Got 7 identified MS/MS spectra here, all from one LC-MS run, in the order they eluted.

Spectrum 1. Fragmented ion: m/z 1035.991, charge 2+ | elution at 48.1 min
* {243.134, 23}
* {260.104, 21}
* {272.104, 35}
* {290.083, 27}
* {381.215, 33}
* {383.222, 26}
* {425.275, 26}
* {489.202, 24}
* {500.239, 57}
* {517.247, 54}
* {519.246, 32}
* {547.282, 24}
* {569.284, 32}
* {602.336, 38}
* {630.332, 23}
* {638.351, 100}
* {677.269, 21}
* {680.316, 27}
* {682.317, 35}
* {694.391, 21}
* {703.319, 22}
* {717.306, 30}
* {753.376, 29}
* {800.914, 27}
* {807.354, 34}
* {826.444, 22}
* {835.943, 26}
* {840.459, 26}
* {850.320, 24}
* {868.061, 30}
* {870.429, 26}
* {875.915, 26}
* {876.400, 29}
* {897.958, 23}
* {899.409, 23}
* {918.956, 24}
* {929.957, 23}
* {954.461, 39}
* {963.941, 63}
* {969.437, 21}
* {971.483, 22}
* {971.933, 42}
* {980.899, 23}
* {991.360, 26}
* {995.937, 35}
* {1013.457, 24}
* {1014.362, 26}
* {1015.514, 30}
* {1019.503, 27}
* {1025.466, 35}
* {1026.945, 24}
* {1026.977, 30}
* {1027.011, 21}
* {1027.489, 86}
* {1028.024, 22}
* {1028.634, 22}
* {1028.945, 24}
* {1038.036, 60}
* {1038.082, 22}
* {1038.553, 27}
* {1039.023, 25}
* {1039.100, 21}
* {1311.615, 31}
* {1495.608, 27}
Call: KC[Carbamidomethyl]VELMDEIAEDKESFK [fairly high, 90%]
Modified residues: carbamidomethylation on C2
Backbone bonds with an ion: 7 of 16
Observed mass: 2069.967 Da
What each peak is:
* {243.134, 23} (?)
* {260.104, 21} (?)
* {272.104, 35} (b2-NH3)
* {290.083, 27} (?)
* {381.215, 33} (y3)
* {383.222, 26} (?)
* {425.275, 26} (?)
* {489.202, 24} (internal-ELMD)
* {500.239, 57} (?)
* {517.247, 54} (b4)
* {519.246, 32} (?)
* {547.282, 24} (?)
* {569.284, 32} (?)
* {602.336, 38} (a5)
* {630.332, 23} (b5)
* {638.351, 100} (y5)
* {677.269, 21} (?)
* {680.316, 27} (?)
* {682.317, 35} (?)
* {694.391, 21} (?)
* {703.319, 22} (?)
* {717.306, 30} (b12++)
* {753.376, 29} (y6)
* {800.914, 27} (?)
* {807.354, 34} (?)
* {826.444, 22} (?)
* {835.943, 26} (?)
* {840.459, 26} (?)
* {850.320, 24} (?)
* {868.061, 30} (?)
* {870.429, 26} (?)
* {875.915, 26} (?)
* {876.400, 29} (b7)
* {897.958, 23} (?)
* {899.409, 23} (?)
* {918.956, 24} (?)
* {929.957, 23} (?)
* {954.461, 39} (?)
* {963.941, 63} (?)
* {969.437, 21} (?)
* {971.483, 22} (?)
* {971.933, 42} (y16++)
* {980.899, 23} (?)
* {991.360, 26} (?)
* {995.937, 35} (?)
* {1013.457, 24} (?)
* {1014.362, 26} (?)
* {1015.514, 30} (?)
* {1019.503, 27} (?)
* {1025.466, 35} (?)
* {1026.945, 24} (?)
* {1026.977, 30} (p-H2O++)
* {1027.011, 21} (?)
* {1027.489, 86} (p-NH3++)
* {1028.024, 22} (?)
* {1028.634, 22} (?)
* {1028.945, 24} (?)
* {1038.036, 60} (?)
* {1038.082, 22} (?)
* {1038.553, 27} (?)
* {1039.023, 25} (?)
* {1039.100, 21} (?)
* {1311.615, 31} (?)
* {1495.608, 27} (?)

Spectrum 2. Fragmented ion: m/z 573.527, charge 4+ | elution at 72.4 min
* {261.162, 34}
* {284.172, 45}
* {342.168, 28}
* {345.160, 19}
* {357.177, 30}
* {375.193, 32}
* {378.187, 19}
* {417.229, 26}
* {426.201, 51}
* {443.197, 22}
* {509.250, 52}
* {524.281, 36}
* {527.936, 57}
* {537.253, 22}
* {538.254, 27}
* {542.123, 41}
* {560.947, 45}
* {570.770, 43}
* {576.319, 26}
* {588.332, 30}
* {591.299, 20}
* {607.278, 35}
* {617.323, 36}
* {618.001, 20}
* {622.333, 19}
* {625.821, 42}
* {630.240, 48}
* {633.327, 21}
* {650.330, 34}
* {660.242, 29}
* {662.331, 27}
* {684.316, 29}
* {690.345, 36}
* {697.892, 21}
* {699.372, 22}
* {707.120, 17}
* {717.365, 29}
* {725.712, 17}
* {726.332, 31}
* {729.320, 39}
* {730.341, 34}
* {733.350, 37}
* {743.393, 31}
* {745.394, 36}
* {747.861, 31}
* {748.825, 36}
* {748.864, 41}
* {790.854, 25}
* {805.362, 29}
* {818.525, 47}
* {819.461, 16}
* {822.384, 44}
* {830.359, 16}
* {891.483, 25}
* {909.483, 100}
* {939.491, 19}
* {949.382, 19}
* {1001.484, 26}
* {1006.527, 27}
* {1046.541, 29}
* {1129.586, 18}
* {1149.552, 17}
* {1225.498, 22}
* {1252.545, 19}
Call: QNFFLFDMTTHPLNDSVHK [fairly high, 90%]
Modified residues: none
Backbone bonds with an ion: 7 of 18
Observed mass: 2290.079 Da
What each peak is:
* {261.162, 34} (?)
* {284.172, 45} (y2)
* {342.168, 28} (?)
* {345.160, 19} (?)
* {357.177, 30} (?)
* {375.193, 32} (?)
* {378.187, 19} (?)
* {417.229, 26} (?)
* {426.201, 51} (?)
* {443.197, 22} (?)
* {509.250, 52} (a4)
* {524.281, 36} (?)
* {527.936, 57} (?)
* {537.253, 22} (b4)
* {538.254, 27} (?)
* {542.123, 41} (?)
* {560.947, 45} (?)
* {570.770, 43} (?)
* {576.319, 26} (?)
* {588.332, 30} (?)
* {591.299, 20} (?)
* {607.278, 35} (?)
* {617.323, 36} (?)
* {618.001, 20} (?)
* {622.333, 19} (?)
* {625.821, 42} (?)
* {630.240, 48} (?)
* {633.327, 21} (?)
* {650.330, 34} (b5)
* {660.242, 29} (?)
* {662.331, 27} (?)
* {684.316, 29} (?)
* {690.345, 36} (y12++)
* {697.892, 21} (?)
* {699.372, 22} (?)
* {707.120, 17} (?)
* {717.365, 29} (?)
* {725.712, 17} (?)
* {726.332, 31} (?)
* {729.320, 39} (?)
* {730.341, 34} (?)
* {733.350, 37} (?)
* {743.393, 31} (?)
* {745.394, 36} (?)
* {747.861, 31} (y13++)
* {748.825, 36} (?)
* {748.864, 41} (?)
* {790.854, 25} (?)
* {805.362, 29} (?)
* {818.525, 47} (?)
* {819.461, 16} (?)
* {822.384, 44} (?)
* {830.359, 16} (?)
* {891.483, 25} (y8-H2O)
* {909.483, 100} (y8)
* {939.491, 19} (?)
* {949.382, 19} (?)
* {1001.484, 26} (?)
* {1006.527, 27} (?)
* {1046.541, 29} (y9)
* {1129.586, 18} (y10-H2O)
* {1149.552, 17} (?)
* {1225.498, 22} (?)
* {1252.545, 19} (?)

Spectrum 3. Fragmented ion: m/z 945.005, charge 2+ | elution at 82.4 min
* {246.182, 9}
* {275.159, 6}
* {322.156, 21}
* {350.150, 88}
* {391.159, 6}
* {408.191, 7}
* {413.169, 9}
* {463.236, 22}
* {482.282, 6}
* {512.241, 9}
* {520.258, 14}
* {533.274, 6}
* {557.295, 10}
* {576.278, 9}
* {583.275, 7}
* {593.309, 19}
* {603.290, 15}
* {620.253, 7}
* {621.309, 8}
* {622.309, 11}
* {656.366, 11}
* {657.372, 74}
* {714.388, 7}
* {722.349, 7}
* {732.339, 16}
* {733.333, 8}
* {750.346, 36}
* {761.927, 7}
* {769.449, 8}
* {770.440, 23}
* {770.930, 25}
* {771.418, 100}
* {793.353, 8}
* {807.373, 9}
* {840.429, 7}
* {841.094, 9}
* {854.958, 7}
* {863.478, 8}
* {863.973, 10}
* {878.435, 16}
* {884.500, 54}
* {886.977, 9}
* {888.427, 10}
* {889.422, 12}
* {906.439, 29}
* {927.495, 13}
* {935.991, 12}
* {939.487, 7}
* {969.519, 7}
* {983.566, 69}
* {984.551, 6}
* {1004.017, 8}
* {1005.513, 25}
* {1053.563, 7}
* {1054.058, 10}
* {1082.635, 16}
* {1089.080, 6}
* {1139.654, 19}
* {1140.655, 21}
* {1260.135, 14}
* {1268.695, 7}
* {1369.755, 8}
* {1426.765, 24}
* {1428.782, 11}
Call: YWIGTEGVVINPWVQK [high, 98%]
Modified residues: none
Backbone bonds with an ion: 11 of 15
Observed mass: 1887.995 Da
What each peak is:
* {246.182, 9} (?)
* {275.159, 6} (?)
* {322.156, 21} (a2)
* {350.150, 88} (b2)
* {391.159, 6} (?)
* {408.191, 7} (?)
* {413.169, 9} (?)
* {463.236, 22} (b3)
* {482.282, 6} (?)
* {512.241, 9} (?)
* {520.258, 14} (b4)
* {533.274, 6} (?)
* {557.295, 10} (?)
* {576.278, 9} (?)
* {583.275, 7} (?)
* {593.309, 19} (a5)
* {603.290, 15} (b5-H2O)
* {620.253, 7} (?)
* {621.309, 8} (b5)
* {622.309, 11} (?)
* {656.366, 11} (?)
* {657.372, 74} (y5)
* {714.388, 7} (?)
* {722.349, 7} (a6)
* {732.339, 16} (b6-H2O)
* {733.333, 8} (?)
* {750.346, 36} (b6)
* {761.927, 7} (y14-NH3++)
* {769.449, 8} (?)
* {770.440, 23} (y14++)
* {770.930, 25} (?)
* {771.418, 100} (y6)
* {793.353, 8} (?)
* {807.373, 9} (b7)
* {840.429, 7} (?)
* {841.094, 9} (?)
* {854.958, 7} (y15-NH3++)
* {863.478, 8} (y15++)
* {863.973, 10} (y15++ iso1)
* {878.435, 16} (?)
* {884.500, 54} (y7)
* {886.977, 9} (?)
* {888.427, 10} (b8-H2O)
* {889.422, 12} (?)
* {906.439, 29} (b8)
* {927.495, 13} (?)
* {935.991, 12} (p-H2O++)
* {939.487, 7} (?)
* {969.519, 7} (?)
* {983.566, 69} (y8)
* {984.551, 6} (?)
* {1004.017, 8} (?)
* {1005.513, 25} (b9)
* {1053.563, 7} (?)
* {1054.058, 10} (?)
* {1082.635, 16} (y9)
* {1089.080, 6} (?)
* {1139.654, 19} (y10)
* {1140.655, 21} (y10 iso1)
* {1260.135, 14} (?)
* {1268.695, 7} (y11)
* {1369.755, 8} (y12)
* {1426.765, 24} (y13)
* {1428.782, 11} (?)

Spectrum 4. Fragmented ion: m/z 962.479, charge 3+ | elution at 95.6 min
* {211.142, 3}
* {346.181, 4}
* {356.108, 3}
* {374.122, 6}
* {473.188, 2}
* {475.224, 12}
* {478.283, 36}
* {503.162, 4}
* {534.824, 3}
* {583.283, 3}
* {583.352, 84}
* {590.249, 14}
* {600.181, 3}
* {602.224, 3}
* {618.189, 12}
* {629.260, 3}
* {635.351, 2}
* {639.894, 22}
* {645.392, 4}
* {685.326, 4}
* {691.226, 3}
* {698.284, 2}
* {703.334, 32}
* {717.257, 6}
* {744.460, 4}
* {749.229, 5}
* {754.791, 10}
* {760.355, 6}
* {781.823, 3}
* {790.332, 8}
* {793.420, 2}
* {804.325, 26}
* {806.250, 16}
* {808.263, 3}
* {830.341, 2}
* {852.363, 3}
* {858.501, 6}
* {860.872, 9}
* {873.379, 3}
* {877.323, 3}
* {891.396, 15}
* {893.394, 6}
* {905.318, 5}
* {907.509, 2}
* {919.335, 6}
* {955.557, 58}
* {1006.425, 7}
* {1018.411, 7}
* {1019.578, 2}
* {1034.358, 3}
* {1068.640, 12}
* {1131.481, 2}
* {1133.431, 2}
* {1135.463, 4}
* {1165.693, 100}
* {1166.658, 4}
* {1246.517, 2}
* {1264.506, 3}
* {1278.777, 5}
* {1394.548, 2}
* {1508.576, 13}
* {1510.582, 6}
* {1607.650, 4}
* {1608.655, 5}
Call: TMLEDLGMDEEEDVIPLPNVNSAILK [high, 99%]
Modified residues: none
Backbone bonds with an ion: 17 of 25
Observed mass: 2884.415 Da
What each peak is:
* {211.142, 3} (internal-IP)
* {346.181, 4} (b3)
* {356.108, 3} (internal-DEE-H2O)
* {374.122, 6} (internal-DEE)
* {473.188, 2} (internal-EEDV)
* {475.224, 12} (b4)
* {478.283, 36} (y9++)
* {503.162, 4} (internal-DEEE)
* {534.824, 3} (y10++)
* {583.283, 3} (internal-PNVNSA)
* {583.352, 84} (y11++)
* {590.249, 14} (b5)
* {600.181, 3} (?)
* {602.224, 3} (?)
* {618.189, 12} (?)
* {629.260, 3} (?)
* {635.351, 2} (internal-PLPNVN)
* {639.894, 22} (y12++)
* {645.392, 4} (y6)
* {685.326, 4} (b6-H2O)
* {691.226, 3} (?)
* {698.284, 2} (?)
* {703.334, 32} (b6)
* {717.257, 6} (?)
* {744.460, 4} (y7)
* {749.229, 5} (?)
* {754.791, 10} (?)
* {760.355, 6} (b7)
* {781.823, 3} (?)
* {790.332, 8} (?)
* {793.420, 2} (?)
* {804.325, 26} (?)
* {806.250, 16} (?)
* {808.263, 3} (?)
* {830.341, 2} (?)
* {852.363, 3} (?)
* {858.501, 6} (y8)
* {860.872, 9} (?)
* {873.379, 3} (b8-H2O)
* {877.323, 3} (?)
* {891.396, 15} (b8)
* {893.394, 6} (?)
* {905.318, 5} (?)
* {907.509, 2} (?)
* {919.335, 6} (?)
* {955.557, 58} (y9)
* {1006.425, 7} (b9)
* {1018.411, 7} (?)
* {1019.578, 2} (?)
* {1034.358, 3} (?)
* {1068.640, 12} (y10)
* {1131.481, 2} (?)
* {1133.431, 2} (?)
* {1135.463, 4} (b10)
* {1165.693, 100} (y11)
* {1166.658, 4} (?)
* {1246.517, 2} (?)
* {1264.506, 3} (b11)
* {1278.777, 5} (y12)
* {1394.548, 2} (?)
* {1508.576, 13} (b13)
* {1510.582, 6} (?)
* {1607.650, 4} (b14)
* {1608.655, 5} (b14 iso1)

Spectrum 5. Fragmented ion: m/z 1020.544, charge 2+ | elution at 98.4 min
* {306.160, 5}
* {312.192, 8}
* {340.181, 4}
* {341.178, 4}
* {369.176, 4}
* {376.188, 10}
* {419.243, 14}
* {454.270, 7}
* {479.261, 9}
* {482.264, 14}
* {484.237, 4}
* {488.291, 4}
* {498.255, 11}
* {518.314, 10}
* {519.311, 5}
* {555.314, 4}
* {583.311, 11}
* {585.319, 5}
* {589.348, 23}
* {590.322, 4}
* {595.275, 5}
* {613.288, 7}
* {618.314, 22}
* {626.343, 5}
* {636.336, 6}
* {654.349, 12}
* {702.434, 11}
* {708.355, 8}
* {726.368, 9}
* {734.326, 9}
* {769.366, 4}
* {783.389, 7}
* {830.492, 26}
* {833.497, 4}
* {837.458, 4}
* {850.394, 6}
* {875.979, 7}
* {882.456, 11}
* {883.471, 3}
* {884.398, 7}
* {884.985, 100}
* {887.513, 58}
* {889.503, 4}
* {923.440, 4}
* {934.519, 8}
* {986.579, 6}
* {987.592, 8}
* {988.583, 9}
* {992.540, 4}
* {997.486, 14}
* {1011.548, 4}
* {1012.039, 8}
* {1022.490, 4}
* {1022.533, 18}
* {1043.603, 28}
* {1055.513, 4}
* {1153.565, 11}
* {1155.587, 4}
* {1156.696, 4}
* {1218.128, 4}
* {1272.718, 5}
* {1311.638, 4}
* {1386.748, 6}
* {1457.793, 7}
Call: DGVPITADDLGVGGALAVLMR [high, 99%]
Modified residues: none
Backbone bonds with an ion: 17 of 20
Observed mass: 2039.073 Da
What each peak is:
* {306.160, 5} (y2)
* {312.192, 8} (internal-PIT)
* {340.181, 4} (?)
* {341.178, 4} (?)
* {369.176, 4} (b4)
* {376.188, 10} (?)
* {419.243, 14} (y3)
* {454.270, 7} (a5)
* {479.261, 9} (?)
* {482.264, 14} (b5)
* {484.237, 4} (?)
* {488.291, 4} (?)
* {498.255, 11} (internal-PITAD)
* {518.314, 10} (y4)
* {519.311, 5} (?)
* {555.314, 4} (a6)
* {583.311, 11} (b6)
* {585.319, 5} (?)
* {589.348, 23} (y5)
* {590.322, 4} (?)
* {595.275, 5} (?)
* {613.288, 7} (?)
* {618.314, 22} (?)
* {626.343, 5} (?)
* {636.336, 6} (b7-H2O)
* {654.349, 12} (b7)
* {702.434, 11} (y6)
* {708.355, 8} (?)
* {726.368, 9} (?)
* {734.326, 9} (?)
* {769.366, 4} (b8)
* {783.389, 7} (?)
* {830.492, 26} (y8)
* {833.497, 4} (?)
* {837.458, 4} (?)
* {850.394, 6} (?)
* {875.979, 7} (y18-H2O++)
* {882.456, 11} (?)
* {883.471, 3} (?)
* {884.398, 7} (b9)
* {884.985, 100} (y18++)
* {887.513, 58} (y9)
* {889.503, 4} (?)
* {923.440, 4} (?)
* {934.519, 8} (y19++)
* {986.579, 6} (y10)
* {987.592, 8} (?)
* {988.583, 9} (?)
* {992.540, 4} (?)
* {997.486, 14} (b10)
* {1011.548, 4} (p-H2O++)
* {1012.039, 8} (p-NH3++)
* {1022.490, 4} (?)
* {1022.533, 18} (?)
* {1043.603, 28} (y11)
* {1055.513, 4} (?)
* {1153.565, 11} (b12)
* {1155.587, 4} (?)
* {1156.696, 4} (y12)
* {1218.128, 4} (?)
* {1272.718, 5} (?)
* {1311.638, 4} (?)
* {1386.748, 6} (y14)
* {1457.793, 7} (y15)

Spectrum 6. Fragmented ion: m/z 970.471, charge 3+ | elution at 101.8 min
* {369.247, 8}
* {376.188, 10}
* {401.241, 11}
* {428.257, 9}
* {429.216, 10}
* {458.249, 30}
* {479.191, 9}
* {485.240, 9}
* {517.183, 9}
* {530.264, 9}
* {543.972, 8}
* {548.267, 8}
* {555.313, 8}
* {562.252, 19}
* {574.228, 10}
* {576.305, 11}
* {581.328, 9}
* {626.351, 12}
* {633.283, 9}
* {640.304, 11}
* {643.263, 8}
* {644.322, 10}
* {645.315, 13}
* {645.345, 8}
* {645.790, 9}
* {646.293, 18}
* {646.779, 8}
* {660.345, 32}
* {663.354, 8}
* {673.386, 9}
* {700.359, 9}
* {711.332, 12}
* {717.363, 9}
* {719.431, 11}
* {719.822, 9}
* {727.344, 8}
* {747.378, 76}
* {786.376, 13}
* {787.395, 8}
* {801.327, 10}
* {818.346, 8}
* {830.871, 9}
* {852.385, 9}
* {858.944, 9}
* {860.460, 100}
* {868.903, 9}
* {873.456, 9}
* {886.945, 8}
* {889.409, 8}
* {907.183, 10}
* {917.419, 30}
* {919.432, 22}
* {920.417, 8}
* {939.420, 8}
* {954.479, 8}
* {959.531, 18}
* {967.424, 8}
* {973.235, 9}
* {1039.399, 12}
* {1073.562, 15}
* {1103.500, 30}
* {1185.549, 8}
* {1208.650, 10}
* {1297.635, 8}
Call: LVVGGEAC[Carbamidomethyl]MWGEFIDATNVISTTWPR [fairly high, 90%]
Modified residues: carbamidomethylation on C8
Backbone bonds with an ion: 12 of 25
Observed mass: 2908.391 Da
What each peak is:
* {369.247, 8} (b4)
* {376.188, 10} (internal-FID)
* {401.241, 11} (internal-VIST)
* {428.257, 9} (?)
* {429.216, 10} (?)
* {458.249, 30} (y3)
* {479.191, 9} (?)
* {485.240, 9} (?)
* {517.183, 9} (?)
* {530.264, 9} (?)
* {543.972, 8} (?)
* {548.267, 8} (?)
* {555.313, 8} (b6)
* {562.252, 19} (?)
* {574.228, 10} (?)
* {576.305, 11} (?)
* {581.328, 9} (?)
* {626.351, 12} (b7)
* {633.283, 9} (?)
* {640.304, 11} (?)
* {643.263, 8} (?)
* {644.322, 10} (?)
* {645.315, 13} (?)
* {645.345, 8} (?)
* {645.790, 9} (?)
* {646.293, 18} (?)
* {646.779, 8} (?)
* {660.345, 32} (y5)
* {663.354, 8} (?)
* {673.386, 9} (?)
* {700.359, 9} (?)
* {711.332, 12} (?)
* {717.363, 9} (?)
* {719.431, 11} (?)
* {719.822, 9} (?)
* {727.344, 8} (?)
* {747.378, 76} (y6)
* {786.376, 13} (b8)
* {787.395, 8} (?)
* {801.327, 10} (?)
* {818.346, 8} (?)
* {830.871, 9} (?)
* {852.385, 9} (?)
* {858.944, 9} (?)
* {860.460, 100} (y7)
* {868.903, 9} (?)
* {873.456, 9} (?)
* {886.945, 8} (?)
* {889.409, 8} (?)
* {907.183, 10} (?)
* {917.419, 30} (b9)
* {919.432, 22} (?)
* {920.417, 8} (?)
* {939.420, 8} (?)
* {954.479, 8} (?)
* {959.531, 18} (y8)
* {967.424, 8} (?)
* {973.235, 9} (?)
* {1039.399, 12} (?)
* {1073.562, 15} (y9)
* {1103.500, 30} (b10)
* {1185.549, 8} (?)
* {1208.650, 10} (?)
* {1297.635, 8} (?)

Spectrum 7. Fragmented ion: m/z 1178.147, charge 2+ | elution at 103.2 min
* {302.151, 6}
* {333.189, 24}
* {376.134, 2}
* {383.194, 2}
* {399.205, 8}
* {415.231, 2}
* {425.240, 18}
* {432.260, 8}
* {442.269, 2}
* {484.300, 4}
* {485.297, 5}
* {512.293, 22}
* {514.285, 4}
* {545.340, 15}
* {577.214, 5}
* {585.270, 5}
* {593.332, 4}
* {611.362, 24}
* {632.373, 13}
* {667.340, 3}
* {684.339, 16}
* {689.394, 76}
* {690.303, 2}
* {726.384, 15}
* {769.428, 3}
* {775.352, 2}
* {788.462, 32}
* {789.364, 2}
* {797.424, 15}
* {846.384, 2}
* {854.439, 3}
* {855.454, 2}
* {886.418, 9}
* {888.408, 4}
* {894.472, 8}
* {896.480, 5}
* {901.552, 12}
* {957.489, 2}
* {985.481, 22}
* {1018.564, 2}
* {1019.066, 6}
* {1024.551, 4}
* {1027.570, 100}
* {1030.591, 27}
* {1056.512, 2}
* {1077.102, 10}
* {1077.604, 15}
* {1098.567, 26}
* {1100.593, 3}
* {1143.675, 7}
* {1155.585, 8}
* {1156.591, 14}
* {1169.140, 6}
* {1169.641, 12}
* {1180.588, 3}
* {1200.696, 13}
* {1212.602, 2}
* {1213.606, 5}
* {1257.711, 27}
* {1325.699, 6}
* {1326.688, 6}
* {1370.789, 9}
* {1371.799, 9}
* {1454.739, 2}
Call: MAVPIVDC[Carbamidomethyl]VLGGIELVGSIVGTR [high, 99%]
Modified residues: carbamidomethylation on C8
Backbone bonds with an ion: 19 of 22
Observed mass: 2354.279 Da
What each peak is:
* {302.151, 6} (b3)
* {333.189, 24} (y3)
* {376.134, 2} (?)
* {383.194, 2} (?)
* {399.205, 8} (b4)
* {415.231, 2} (y4-NH3)
* {425.240, 18} (internal-PIVD)
* {432.260, 8} (y4)
* {442.269, 2} (?)
* {484.300, 4} (?)
* {485.297, 5} (?)
* {512.293, 22} (b5)
* {514.285, 4} (?)
* {545.340, 15} (y5)
* {577.214, 5} (?)
* {585.270, 5} (internal-PIVDC[Carbamidomethyl])
* {593.332, 4} (?)
* {611.362, 24} (b6)
* {632.373, 13} (y6)
* {667.340, 3} (?)
* {684.339, 16} (internal-PIVDC[Carbamidomethyl]V)
* {689.394, 76} (y7)
* {690.303, 2} (?)
* {726.384, 15} (b7)
* {769.428, 3} (?)
* {775.352, 2} (?)
* {788.462, 32} (y8)
* {789.364, 2} (?)
* {797.424, 15} (?)
* {846.384, 2} (?)
* {854.439, 3} (?)
* {855.454, 2} (?)
* {886.418, 9} (b8)
* {888.408, 4} (?)
* {894.472, 8} (?)
* {896.480, 5} (?)
* {901.552, 12} (y9)
* {957.489, 2} (a9)
* {985.481, 22} (b9)
* {1018.564, 2} (y20-H2O++)
* {1019.066, 6} (y20-NH3++)
* {1024.551, 4} (?)
* {1027.570, 100} (y20++)
* {1030.591, 27} (y10)
* {1056.512, 2} (?)
* {1077.102, 10} (y21++)
* {1077.604, 15} (y21++ iso1)
* {1098.567, 26} (b10)
* {1100.593, 3} (?)
* {1143.675, 7} (y11)
* {1155.585, 8} (b11)
* {1156.591, 14} (?)
* {1169.140, 6} (p-H2O++)
* {1169.641, 12} (p-NH3++)
* {1180.588, 3} (?)
* {1200.696, 13} (y12)
* {1212.602, 2} (b12)
* {1213.606, 5} (?)
* {1257.711, 27} (y13)
* {1325.699, 6} (b13)
* {1326.688, 6} (?)
* {1370.789, 9} (y14)
* {1371.799, 9} (y14 iso1)
* {1454.739, 2} (b14)

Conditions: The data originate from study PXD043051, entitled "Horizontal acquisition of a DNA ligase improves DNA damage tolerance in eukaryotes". Sample species: Adineta vaga. Sample details: material: whole animal soluble protein extract. The peptides result from digestion with trypsin. MS/MS acquired on timsTOF Pro.